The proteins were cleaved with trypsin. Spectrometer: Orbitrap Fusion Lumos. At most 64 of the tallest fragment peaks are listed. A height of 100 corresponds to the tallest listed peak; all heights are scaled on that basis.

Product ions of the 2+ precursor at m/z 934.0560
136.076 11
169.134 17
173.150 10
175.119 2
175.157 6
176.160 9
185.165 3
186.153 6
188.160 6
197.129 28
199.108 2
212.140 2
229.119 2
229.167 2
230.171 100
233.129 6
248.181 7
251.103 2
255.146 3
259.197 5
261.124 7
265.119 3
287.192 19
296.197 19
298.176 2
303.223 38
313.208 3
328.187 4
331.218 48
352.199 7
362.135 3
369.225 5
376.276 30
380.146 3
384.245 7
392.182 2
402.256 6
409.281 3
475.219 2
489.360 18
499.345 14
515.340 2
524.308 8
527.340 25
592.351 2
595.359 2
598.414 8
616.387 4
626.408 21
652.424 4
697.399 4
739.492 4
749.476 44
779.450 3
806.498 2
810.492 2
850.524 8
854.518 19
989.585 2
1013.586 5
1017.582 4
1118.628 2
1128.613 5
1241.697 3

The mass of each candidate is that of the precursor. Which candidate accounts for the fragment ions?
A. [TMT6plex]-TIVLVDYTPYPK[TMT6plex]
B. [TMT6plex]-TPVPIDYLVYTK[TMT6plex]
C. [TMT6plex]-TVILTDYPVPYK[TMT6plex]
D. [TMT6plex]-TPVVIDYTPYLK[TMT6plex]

The answer is [TMT6plex]-TPVVIDYTPYLK[TMT6plex], option D.

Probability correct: 99%
Peak annotations:
136.076  immonium Y
169.134  internal PV-CO
197.129  internal PV
199.108  internal TP
229.119  internal ID
230.171  intact tag
233.129  internal PY-CO
261.124  internal PY
265.119  internal YT
296.197  internal PVV
303.223  a1
328.187  internal VID
331.218  b1
362.135  internal DYT-H2O
376.276  y1
380.146  internal DYT
392.182  internal IDY
409.281  internal PVVI
489.360  y2
499.345  a3
524.308  internal PVVID
527.340  b3
598.414  a4
626.408  b4
652.424  y3
739.492  b5
749.476  y4
850.524  y5
854.518  b6
989.585  a7
1013.586  y6
1017.582  b7
1118.628  b8
1128.613  y7
1241.697  y8
Probable second peptide in the scan: [TMT6plex]-TALTYYLDITNPPR/2 at m/z 934.02, with y1 175.119, y3 369.225, b2 402.256, b3 515.340, b4 616.387, y6 697.399, b5 779.450